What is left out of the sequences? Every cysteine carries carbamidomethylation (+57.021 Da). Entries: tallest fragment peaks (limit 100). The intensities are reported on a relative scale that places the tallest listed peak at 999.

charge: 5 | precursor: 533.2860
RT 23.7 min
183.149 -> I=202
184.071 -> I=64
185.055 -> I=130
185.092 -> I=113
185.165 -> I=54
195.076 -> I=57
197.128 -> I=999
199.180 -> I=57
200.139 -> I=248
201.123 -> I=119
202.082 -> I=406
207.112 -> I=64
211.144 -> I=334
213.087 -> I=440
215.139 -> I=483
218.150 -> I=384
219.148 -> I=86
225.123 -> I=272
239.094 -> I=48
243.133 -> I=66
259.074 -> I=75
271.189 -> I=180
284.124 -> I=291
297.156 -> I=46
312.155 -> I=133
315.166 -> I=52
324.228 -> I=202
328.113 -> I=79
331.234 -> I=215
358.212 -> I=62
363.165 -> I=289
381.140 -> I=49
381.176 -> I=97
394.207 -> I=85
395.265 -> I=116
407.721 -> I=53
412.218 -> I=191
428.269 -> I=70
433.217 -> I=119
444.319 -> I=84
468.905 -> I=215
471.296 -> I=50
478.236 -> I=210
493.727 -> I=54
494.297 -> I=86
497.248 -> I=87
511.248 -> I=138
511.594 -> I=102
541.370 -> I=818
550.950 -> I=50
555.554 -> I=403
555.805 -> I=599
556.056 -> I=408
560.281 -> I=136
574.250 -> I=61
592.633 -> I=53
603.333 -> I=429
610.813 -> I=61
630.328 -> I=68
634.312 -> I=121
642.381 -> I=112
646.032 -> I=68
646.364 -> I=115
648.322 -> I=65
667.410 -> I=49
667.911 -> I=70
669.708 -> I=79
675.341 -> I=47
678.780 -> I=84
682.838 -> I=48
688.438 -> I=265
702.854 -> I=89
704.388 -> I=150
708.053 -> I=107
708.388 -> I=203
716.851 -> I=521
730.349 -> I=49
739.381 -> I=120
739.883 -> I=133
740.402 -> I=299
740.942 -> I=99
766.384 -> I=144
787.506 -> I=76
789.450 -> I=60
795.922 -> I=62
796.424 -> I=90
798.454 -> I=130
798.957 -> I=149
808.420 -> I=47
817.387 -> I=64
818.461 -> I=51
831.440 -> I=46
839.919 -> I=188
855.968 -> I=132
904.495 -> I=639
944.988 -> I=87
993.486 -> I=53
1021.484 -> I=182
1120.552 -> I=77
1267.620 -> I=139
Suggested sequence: ELSNPDAKPDDFVRPGHVFPLIAK
Certainty: near certain
Modified residues: none
Bond coverage: 16 of 23
Protein: Riboflavin biosynthesis protein RibBA (ribBA, A3DBL8)
Taxon: Acetivibrio thermocellus
Precursor neutral mass: 2661.394 Da
Labelled peaks: y2-18 = 200.14, y2-17 = 201.12, a2 = 215.14, y2 = 218.15, b2-18 = 225.12, b2 = 243.13, y5(2+) = 271.19, int PDA = 284.12, int LSN-18 = 297.16, b3-18 = 312.16, int LSN = 315.17, int PLI = 324.23, int PDD = 328.11, y3 = 331.23, int FPL = 358.21, int PLIA = 395.27, int LSNP = 412.22, y4 = 444.32, int FPLI = 471.30, y13(3+) = 494.30, y5 = 541.37, int PDDFV = 574.25, y16(3+) = 603.33, y17(3+) = 646.03, y17(3+) isotope = 646.36, y12(2+) = 667.41, y12(2+) isotope = 667.91, y18(3+) = 669.71, y6 = 688.44, y19(3+) = 708.05, y19(3+) isotope = 708.39, int PDDFVR = 730.35, y20(3+) = 740.40, y13(2+) = 740.94, y7 = 787.51, y14-18(2+) = 789.45, y14(2+) = 798.45, y14(2+) isotope = 798.96, y15(2+) = 855.97, y16(2+) = 904.50

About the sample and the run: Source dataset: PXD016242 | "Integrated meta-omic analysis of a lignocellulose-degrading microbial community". Conditions of this sample: organism: SEM1b microbial consortium (Ruminiclostridium thermocellum, Coprothermobacter proteolyticus, Methanothermobacter thermautotrophicus and others); material: cells from culture; medium: spruce cellulose medium; time: 18 h. Proteolysis was carried out with trypsin. Peptides were fragmented with HCD and the spectra were recorded on Q Exactive.